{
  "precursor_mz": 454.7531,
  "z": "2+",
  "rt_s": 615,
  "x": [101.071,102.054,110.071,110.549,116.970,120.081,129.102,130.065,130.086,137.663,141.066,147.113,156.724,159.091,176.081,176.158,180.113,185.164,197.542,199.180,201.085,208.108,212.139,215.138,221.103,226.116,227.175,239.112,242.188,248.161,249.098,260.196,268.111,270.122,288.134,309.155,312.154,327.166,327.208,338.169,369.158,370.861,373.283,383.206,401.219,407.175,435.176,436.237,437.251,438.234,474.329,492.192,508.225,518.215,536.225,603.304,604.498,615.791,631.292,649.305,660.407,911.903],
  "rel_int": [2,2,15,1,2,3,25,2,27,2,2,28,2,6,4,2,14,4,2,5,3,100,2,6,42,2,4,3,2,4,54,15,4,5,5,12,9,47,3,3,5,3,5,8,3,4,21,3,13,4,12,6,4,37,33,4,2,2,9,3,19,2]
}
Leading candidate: (-17.03)-QHWTLLK (prob. 99%)
Chemical formula: C44H65N11O10 | Monoisotopic mass: 907.4916 Da | Precursor mass error: +0.1 ppm | Explained intensity: 58% | Bond coverage: 5 of 6 | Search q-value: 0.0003 | Residues whose order the peaks leave open: Q1-H2
Explained peaks:
* 101.07 = imm. Q
* 110.07 = imm. H
* 129.10 = y1-H2O
* 130.09 = y1-NH3
* 147.11 = y1
* 159.09 = imm. W
* 199.18 = internal LL-CO
* 215.14 = internal TL
* 221.10 = a2
* 227.18 = internal LL
* 242.19 = y2-H2O
* 249.10 = b2
* 260.20 = y2
* 270.12 = internal WT-H2O
* 288.13 = internal WT
* 373.28 = y3
* 383.21 = internal WTL-H2O
* 401.22 = internal WTL
* 435.18 = b3
* 474.33 = y4
* 518.22 = b4-H2O
* 536.23 = b4
* 631.29 = b5-H2O
* 649.31 = b5
* 660.41 = y5

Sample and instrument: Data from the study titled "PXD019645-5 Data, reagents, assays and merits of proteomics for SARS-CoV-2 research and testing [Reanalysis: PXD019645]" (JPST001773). Proteolytic enzyme: trypsin. The instrument in this experiment was Orbitrap Fusion Lumos.